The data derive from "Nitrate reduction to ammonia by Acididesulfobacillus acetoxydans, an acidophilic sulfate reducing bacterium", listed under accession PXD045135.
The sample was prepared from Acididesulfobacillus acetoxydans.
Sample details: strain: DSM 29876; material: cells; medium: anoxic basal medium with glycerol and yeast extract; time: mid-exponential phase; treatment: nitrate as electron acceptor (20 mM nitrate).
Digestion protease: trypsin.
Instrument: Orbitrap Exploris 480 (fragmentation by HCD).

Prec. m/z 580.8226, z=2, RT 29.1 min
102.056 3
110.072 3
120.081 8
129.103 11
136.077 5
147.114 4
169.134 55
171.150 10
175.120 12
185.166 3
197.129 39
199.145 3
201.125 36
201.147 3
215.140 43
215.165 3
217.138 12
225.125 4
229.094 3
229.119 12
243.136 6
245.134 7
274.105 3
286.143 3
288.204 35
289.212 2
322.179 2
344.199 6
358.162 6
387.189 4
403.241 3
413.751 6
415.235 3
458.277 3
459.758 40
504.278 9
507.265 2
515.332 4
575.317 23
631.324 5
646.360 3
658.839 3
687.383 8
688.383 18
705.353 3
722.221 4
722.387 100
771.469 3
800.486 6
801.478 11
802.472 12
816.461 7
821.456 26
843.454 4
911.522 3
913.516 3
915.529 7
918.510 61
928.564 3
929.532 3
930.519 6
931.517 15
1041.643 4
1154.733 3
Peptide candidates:
#1 EIPVFATDLR, very strong, 99%
Formula: C53H85N13O16; Monoisotopic mass: 1159.6237 Da; Precursor mass error: +6.0 ppm; Share of listed intensity explained: 69%; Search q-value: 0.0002; Protein: NAD dependent epimerase/dehydratase family (DEACI_2861, A0A8S0W423); Position in protein: 45-54; Precursor neutral mass: 1159.631 Da; Order taken from the database: E1-I2, T7-D8
Assignments:
- y1, 175.12
- y2, 288.20
- y4, 504.28
- y5, 575.32
- y6, 722.39
- y7, 821.46
- y8, 918.51
- y8²⁺, 459.76
- b2, 243.14
- y6-NH3, 705.35
- b2-H2O, 225.13
- b3-H2O, 322.18
- a1, 102.06
- a2, 215.14
- PV-CO internal, 169.13
- PV internal, 197.13
- DL-CO internal, 201.13
- DL internal, 229.12
- PVF internal, 344.20
- PVFA internal, 415.24
- imm(F), 120.08